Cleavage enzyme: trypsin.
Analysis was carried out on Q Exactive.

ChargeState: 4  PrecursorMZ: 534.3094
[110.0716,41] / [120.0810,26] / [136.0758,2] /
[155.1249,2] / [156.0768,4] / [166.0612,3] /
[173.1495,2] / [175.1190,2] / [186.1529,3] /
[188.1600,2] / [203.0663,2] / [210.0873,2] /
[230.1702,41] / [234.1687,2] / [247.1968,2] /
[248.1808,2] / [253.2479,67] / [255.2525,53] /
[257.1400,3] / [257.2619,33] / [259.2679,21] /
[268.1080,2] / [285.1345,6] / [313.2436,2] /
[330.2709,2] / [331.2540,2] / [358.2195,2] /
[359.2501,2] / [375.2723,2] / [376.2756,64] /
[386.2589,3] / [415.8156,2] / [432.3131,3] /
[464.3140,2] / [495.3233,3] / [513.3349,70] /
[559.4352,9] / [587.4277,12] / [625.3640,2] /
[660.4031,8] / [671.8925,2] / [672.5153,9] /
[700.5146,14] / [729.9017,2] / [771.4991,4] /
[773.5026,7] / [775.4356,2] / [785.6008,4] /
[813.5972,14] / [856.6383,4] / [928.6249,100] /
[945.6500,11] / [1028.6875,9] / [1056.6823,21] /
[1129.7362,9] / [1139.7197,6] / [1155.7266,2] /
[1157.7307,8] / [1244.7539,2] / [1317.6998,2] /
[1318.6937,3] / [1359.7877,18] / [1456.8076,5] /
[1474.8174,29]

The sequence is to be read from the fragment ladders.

Precursor m/z 534.3094 at 4+ works out to 2133.208 Da neutral mass.

Starting from water plus a proton (19.018), the y series reads from the C-terminus:
y1 376.2756: +357.2578 = K(+229.16)
y2 513.3349: +137.0593 = H
y3 660.4031: +147.0682 = F
y4 775.4356: +115.0325 = D
Whole peptide (MH+) minus the last y ion: 1358.78 = an unassigned stretch

b series, read from the N-terminus, starting from a proton (1.007):
b1 587.4277: +586.4204 = K(+229.16) with the terminal +229.16
b2 700.5146: +113.0869 = L/I
b3 813.5972: +113.0826 = L/I
b4 928.6249: +115.0277 = D
b5 1056.6823: +128.0574 = Q
b6 1157.7307: +101.0484 = T
b7 1244.7539: +87.0232 = S
b8 1359.7877: +115.0338 = D
b9 1474.8174: +115.0297 = D
The gap from the last b ion to the whole peptide (MH+, less water) is 641.39, which corresponds to an unassigned stretch

Peptide: [TMT6plex]-K[TMT6plex]LLDQTSDDFHK[TMT6plex] | calculated mass: 2133.204 Da. The ladders do not distinguish L from I.

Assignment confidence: confident
Peak assignments: 110.0716: immonium H | 120.0810: immonium F | 203.0663: int(SD) | 230.1702: cleaved tag | 257.1400: int(FH-CO) | 285.1345: int(FH) | 359.2501: y1-NH3 | 376.2756: y1 | 495.3233: y2-H2O | 513.3349: y2 | 559.4352: a1 | 587.4277: b1 | 660.4031: y3 | 672.5153: a2 | 700.5146: b2 | 775.4356: y4 | 785.6008: a3 | 813.5972: b3 | 928.6249: b4 | 1028.6875: a5 | 1056.6823: b5 | 1129.7362: a6 | 1139.7197: b6-H2O | 1157.7307: b6 | 1244.7539: b7 | 1359.7877: b8 | 1456.8076: b9-H2O | 1474.8174: b9